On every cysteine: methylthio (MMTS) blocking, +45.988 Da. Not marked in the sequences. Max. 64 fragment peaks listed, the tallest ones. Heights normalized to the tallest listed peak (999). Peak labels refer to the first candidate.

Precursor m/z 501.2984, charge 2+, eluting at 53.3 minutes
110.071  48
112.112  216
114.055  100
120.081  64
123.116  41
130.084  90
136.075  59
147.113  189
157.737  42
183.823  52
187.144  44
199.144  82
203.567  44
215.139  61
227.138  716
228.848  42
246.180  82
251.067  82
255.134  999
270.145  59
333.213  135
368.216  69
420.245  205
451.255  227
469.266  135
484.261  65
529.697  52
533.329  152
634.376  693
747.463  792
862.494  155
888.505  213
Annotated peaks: b2+ (255.134), y7+ (747.463), a2+ (227.138), y6+ (634.376), b4-H2O+ (451.255), a1+ (112.112), y4+ (420.245), y1+ (147.113), y8+ (862.494), y5+ (533.329), y3+ (333.213), b4+ (469.266), y1-NH3+ (130.084), y2+ (246.180), b3+ (368.216), int(IT) (215.139), int(IT-CO) (187.144)
Match: [Delta:H(2)C(2)]-IDITLSSVK
Confidence: 0.85
Calculated monoisotopic mass: 1000.5805 Da
Error: +1.8 ppm
Cleavages seen: 8 of 8
From protein: Galectin-3-binding protein (LGALS3BP, Q08380)
Position in protein: 217-225

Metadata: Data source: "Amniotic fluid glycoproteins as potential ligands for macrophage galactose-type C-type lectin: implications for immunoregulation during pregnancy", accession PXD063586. This one is from Homo sapiens. Sample conditions: material: amniotic fluid. The digestion used trypsin. For these measurements the instrument was Orbitrap Exploris 480.